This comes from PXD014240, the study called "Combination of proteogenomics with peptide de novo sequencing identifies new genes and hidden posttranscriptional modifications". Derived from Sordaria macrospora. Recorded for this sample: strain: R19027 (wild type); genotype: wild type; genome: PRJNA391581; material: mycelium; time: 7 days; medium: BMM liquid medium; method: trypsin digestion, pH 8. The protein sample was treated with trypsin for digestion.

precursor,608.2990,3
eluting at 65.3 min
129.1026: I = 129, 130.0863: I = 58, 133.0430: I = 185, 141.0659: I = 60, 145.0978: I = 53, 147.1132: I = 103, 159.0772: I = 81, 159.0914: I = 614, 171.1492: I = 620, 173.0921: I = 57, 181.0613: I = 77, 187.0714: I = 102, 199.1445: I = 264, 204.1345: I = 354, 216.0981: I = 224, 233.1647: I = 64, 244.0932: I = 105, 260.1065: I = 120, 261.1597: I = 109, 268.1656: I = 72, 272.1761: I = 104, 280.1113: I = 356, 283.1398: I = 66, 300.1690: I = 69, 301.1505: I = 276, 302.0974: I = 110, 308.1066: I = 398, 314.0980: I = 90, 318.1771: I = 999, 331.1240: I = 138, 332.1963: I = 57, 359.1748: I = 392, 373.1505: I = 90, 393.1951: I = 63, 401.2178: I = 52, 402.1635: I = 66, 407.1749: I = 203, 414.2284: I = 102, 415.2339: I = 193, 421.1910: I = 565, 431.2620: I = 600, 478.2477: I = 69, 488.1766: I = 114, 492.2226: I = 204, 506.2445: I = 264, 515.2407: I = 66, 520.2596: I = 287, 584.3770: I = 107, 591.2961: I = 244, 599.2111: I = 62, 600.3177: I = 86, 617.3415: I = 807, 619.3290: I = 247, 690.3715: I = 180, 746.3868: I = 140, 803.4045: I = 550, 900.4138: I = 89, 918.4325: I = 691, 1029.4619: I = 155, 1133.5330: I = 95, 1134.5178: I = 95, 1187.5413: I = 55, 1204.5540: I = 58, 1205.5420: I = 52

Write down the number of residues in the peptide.
Number of residues: 16.

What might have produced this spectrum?
VVC(cam)FLASQDGEWINGK
Reliability: confident, 99%

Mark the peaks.
129.10  y1-H2O+
130.09  y1-NH3+
133.04  Imm-C(cam)
141.07  internal-AS-H2O
147.11  y1+
159.08  internal-AS
159.09  Imm-W
171.15  a2+
187.07  internal-GE
199.14  b2+
204.13  y2+
216.10  internal-SQ
233.16  internal-FL-CO
244.09  internal-QD
260.11  internal-VC(cam)
261.16  internal-FL
280.11  internal-C(cam)F-CO
300.17  y3-H2O+
301.15  y3-NH3+
302.10  internal-DGE
308.11  internal-C(cam)F
318.18  y3+
331.12  internal-SQD
332.20  internal-FLA
359.17  b3+
373.15  internal-GEW
402.16  internal-ASQD
407.17  internal-VC(cam)F
421.19  internal-C(cam)FL
431.26  y4+
478.25  a4+
488.18  internal-DGEW
506.24  b4+
515.24  y9-NH3++
520.26  internal-VC(cam)FL
600.32  y5-NH3+
617.34  y5+
619.33  b5+
690.37  b6+
746.39  y6+
803.40  y7+
900.41  y8-H2O+
918.43  y8+
1029.46  y9-NH3+
1133.53  y10+
1187.54  y11-NH3+
1204.55  y11+